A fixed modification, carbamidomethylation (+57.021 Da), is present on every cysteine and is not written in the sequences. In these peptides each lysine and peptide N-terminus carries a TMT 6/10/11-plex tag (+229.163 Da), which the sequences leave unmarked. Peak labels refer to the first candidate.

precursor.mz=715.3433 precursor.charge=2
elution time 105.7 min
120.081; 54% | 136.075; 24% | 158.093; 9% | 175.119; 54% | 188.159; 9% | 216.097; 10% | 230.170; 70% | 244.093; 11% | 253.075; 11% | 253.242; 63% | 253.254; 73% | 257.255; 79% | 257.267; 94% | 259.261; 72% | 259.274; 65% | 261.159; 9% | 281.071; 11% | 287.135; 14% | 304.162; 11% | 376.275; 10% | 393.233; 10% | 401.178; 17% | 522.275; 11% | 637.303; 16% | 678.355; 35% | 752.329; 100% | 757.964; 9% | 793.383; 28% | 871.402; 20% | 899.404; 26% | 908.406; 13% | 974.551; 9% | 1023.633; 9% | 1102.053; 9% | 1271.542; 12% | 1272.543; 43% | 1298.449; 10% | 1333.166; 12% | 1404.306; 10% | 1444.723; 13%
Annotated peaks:
  175.119 y1
  304.162 y2
  678.355 y5
  793.383 y6
  908.406 y7
  393.233 b1
  522.275 b2
  637.303 b3
  752.329 b4
  899.404 b5
  158.093 y1-NH3
  287.135 y2-NH3
  401.178 y3-NH3
  871.402 a5
  120.081 F immonium
  136.075 Y immonium
  230.170 tag ion
Call: YEDDFINER
Posterior probability: 99%
Modified residues: only the fixed ones
Molecular formula: C60[13C]4H93N14[15N]O22
Precursor mass error: -0.3 ppm
Intensity explained: 44%
Bond coverage: 7 of 8
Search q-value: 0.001
Residues whose order the peaks leave open: I6-N7

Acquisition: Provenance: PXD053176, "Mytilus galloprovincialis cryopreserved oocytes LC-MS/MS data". The sample originates from Mytilus galloprovincialis. The sample: material: oocytes; multiplexed conditions: seawater control, DMSO 1.5 M, ethylene glycol 1.5 M, each cryoprotectant with flash freezing or monitored slow freezing; fraction: 1. Proteolysis was carried out with trypsin. Instrument: LTQ Orbitrap Elite.